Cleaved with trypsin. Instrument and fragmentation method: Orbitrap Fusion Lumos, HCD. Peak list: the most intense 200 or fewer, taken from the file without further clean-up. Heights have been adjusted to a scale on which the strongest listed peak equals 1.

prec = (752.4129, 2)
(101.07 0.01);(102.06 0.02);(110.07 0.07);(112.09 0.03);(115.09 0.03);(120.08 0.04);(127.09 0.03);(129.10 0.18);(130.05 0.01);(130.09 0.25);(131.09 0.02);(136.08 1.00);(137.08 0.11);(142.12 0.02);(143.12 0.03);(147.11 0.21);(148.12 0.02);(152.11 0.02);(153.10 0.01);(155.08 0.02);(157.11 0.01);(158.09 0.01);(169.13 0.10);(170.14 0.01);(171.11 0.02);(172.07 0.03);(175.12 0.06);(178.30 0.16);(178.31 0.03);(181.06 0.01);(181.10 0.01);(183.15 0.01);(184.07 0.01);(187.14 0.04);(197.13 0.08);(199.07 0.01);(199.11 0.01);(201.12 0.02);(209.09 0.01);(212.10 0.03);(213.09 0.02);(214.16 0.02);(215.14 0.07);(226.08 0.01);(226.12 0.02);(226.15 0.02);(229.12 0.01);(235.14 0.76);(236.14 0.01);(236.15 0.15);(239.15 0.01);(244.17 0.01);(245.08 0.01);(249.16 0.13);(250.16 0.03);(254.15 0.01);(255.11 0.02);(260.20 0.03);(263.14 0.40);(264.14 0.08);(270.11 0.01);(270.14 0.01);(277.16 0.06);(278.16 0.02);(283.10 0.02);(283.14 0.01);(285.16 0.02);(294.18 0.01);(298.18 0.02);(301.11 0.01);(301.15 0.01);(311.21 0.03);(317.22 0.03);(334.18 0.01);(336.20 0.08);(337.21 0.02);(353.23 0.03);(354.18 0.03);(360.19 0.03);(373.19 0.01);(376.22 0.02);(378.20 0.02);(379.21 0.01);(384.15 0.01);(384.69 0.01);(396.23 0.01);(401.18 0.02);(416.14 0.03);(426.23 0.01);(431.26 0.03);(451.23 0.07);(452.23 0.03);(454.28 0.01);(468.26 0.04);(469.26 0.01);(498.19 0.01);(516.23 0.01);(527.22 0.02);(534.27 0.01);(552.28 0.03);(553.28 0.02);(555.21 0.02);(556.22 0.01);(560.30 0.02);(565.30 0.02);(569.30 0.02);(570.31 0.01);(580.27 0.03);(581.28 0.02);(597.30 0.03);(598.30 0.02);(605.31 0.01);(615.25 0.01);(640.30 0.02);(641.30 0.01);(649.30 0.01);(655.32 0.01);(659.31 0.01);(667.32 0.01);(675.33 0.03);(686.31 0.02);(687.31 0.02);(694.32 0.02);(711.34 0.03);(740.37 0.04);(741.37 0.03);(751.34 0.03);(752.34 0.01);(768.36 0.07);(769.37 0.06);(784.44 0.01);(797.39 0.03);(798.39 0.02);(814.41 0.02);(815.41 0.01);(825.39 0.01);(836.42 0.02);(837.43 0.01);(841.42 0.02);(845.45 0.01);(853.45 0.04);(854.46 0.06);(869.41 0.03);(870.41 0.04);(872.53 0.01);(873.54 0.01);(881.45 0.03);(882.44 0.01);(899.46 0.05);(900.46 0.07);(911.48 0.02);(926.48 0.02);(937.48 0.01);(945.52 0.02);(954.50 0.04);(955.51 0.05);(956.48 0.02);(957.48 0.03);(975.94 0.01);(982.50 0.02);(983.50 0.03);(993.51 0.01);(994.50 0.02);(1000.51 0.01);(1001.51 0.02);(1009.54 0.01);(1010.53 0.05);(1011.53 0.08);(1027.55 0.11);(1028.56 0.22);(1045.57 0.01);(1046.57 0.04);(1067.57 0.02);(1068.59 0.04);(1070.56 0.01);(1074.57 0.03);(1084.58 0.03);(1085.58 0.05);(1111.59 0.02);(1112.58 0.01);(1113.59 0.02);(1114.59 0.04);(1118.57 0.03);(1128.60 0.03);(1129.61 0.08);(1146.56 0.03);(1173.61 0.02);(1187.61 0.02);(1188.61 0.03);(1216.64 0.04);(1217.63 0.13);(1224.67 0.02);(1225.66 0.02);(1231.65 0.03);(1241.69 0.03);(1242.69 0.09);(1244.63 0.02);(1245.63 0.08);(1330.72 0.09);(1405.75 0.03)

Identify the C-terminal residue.
Residue: lysine (K).

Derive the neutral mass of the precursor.
(m/z − 1.00728) × 2 = 1502.811 Da.

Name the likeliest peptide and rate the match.
VYLTPVRDENGIK, 99%

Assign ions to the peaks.
147.11 is y1; 260.20 is y2; 317.22 is y3; 431.26 is y4; 560.30 is y5; 675.33 is y6; 1027.55 is y9; 1128.60 is y10; 1241.69 is y11; 263.14 is b2; 376.22 is b3; 1187.61 is b10; 1244.63 is b11; 129.10 is y1-H2O; 130.09 is y1-NH3; 814.41 is y7-NH3; 1009.54 is y9-H2O; 1010.53 is y9-NH3; 235.14 is a2; 1216.64 is a11; 143.12 is int(GI-CO); 169.13 is int(PV-CO); 171.11 is int(GI); 172.07 is int(NG); 181.10 is int(TP-H2O); 187.14 is int(LT-CO); 197.13 is int(PV); 199.11 is int(TP); 215.14 is int(LT); 245.08 is int(DE); 249.16 is int(YL-CO); 277.16 is int(YL); 283.10 is int(ENG-H2O); 285.16 is int(NGI); 298.18 is int(TPV); 301.11 is int(ENG); 353.23 is int(PVR); 360.19 is int(YLT-H2O); 378.20 is int(YLT); 401.18 is int(RDE); 416.14 is int(DENG); 454.28 is int(TPVR); 468.26 is int(PVRD); 597.30 is int(PVRDE); 711.34 is int(PVRDEN); 102.06 is E immonium; 112.09 is R-NH3 immonium; 136.08 is Y immonium; 131.09 is y1-NH3 iso1; 137.08 is Y immonium iso1; 148.12 is y1 iso1; 170.14 is int(PV-CO) iso1; 236.15 is a2 iso1; 250.16 is int(YL-CO) iso1; 264.14 is b2 iso1; 278.16 is int(YL) iso1; 469.26 is int(PVRD) iso1; 598.30 is int(PVRDE) iso1; 815.41 is y7-NH3 iso1

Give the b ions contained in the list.
b2, b3, b10 and b11.